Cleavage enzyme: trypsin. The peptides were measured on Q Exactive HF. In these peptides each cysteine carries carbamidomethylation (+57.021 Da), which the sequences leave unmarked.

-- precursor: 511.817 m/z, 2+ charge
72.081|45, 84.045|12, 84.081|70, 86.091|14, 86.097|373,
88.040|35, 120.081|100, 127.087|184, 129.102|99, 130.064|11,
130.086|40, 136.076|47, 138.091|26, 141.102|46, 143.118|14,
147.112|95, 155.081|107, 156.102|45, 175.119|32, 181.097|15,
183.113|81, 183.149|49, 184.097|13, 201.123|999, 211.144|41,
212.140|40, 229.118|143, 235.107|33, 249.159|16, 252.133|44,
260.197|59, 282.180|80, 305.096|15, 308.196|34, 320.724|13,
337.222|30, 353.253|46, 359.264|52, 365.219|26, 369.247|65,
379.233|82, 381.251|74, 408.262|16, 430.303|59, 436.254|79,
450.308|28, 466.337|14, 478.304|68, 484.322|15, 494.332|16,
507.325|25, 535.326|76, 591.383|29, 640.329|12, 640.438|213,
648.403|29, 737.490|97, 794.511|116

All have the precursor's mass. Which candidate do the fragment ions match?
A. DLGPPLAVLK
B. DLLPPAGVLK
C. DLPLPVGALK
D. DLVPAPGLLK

Candidate A. The counts of b and y ions that match are 10 for A, 5 for B, 4 for C and 5 for D.

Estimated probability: 99%
Identified fragments: 72.081 [Imm-V]; 84.081 [Imm-K-NH3]; 86.097 [Imm-L/I]; 88.040 [a1]; 127.087 [internal-GP-CO]; 129.102 [y1-H2O]; 130.086 [y1-NH3]; 147.112 [y1]; 155.081 [internal-GP]; 183.149 [internal-PL-CO]; 201.123 [a2]; 211.144 [internal-PL]; 229.118 [b2]; 252.133 [internal-GPP]; 260.197 [y2]; 282.180 [internal-PLA]; 308.196 [internal-PPL]; 320.724 [y6^2]; 359.264 [y3]; 365.219 [internal-LGPP]; 369.247 [y7^2]; 379.233 [internal-PPLA]; 381.251 [internal-PLAV]; 430.303 [y4]; 478.304 [internal-PPLAV]; 494.332 [internal-PLAVL]; 591.383 [internal-PPLAVL]; 640.438 [y6]; 737.490 [y7]; 794.511 [y8]